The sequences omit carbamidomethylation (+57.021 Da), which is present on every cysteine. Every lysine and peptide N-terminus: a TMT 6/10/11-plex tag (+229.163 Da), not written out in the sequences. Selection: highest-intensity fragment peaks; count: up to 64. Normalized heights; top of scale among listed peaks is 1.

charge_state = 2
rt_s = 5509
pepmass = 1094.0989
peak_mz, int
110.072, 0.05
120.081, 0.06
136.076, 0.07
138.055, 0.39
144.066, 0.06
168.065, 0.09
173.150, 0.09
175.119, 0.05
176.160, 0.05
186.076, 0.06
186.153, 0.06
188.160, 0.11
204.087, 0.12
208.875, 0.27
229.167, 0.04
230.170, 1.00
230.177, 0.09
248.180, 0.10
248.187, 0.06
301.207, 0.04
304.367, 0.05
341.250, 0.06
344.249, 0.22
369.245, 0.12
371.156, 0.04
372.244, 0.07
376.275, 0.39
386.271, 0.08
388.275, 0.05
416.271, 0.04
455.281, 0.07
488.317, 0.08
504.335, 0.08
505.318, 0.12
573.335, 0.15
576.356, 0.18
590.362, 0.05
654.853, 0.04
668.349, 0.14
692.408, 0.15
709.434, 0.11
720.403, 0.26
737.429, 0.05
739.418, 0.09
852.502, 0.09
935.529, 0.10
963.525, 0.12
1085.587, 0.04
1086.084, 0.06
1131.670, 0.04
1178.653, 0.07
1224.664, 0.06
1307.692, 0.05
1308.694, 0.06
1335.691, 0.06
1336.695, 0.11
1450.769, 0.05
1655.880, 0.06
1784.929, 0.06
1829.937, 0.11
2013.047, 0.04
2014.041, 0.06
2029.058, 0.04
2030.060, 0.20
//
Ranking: {"RFGFPEGSVELYAEK": 0.99}
Precursor mass error: +2.5 ppm; Matched intensity: 51%; Backbone bonds with an ion: 9 of 14; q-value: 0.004; Order taken from the database: F2-G3, P5-E6, G7-E10
What each peak is: 376.28 = y1, 505.32 = y2, 576.36 = y3, 739.42 = y4, 852.50 = y5, 1224.66 = y9, 1450.77 = y11, 386.27 = b1, 590.36 = b3, 737.43 = b4, 963.53 = b6, 1335.69 = b10, 668.35 = b10 2+, 1336.70 = y10-NH3, 573.34 = b3-NH3, 720.40 = b4-NH3, 709.43 = a4, 935.53 = a6, 1307.69 = a10, 1085.59 = precursor-NH3 2+, 371.16 = internal PEGS, 120.08 = F immonium, 136.08 = Y immonium, 230.17 = whole tag, 1086.08 = precursor-NH3 2+ iso1, 1308.69 = a10 iso1

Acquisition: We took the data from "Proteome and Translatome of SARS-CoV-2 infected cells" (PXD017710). Sampled organism(s): Homo sapiens. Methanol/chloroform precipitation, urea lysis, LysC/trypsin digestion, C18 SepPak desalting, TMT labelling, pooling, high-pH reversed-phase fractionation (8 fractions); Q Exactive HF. Sample conditions: run type: fraction series; material: cells; fraction: 5. Digestion protease: trypsin. Fragmentation: HCD; instrument: Q Exactive HF.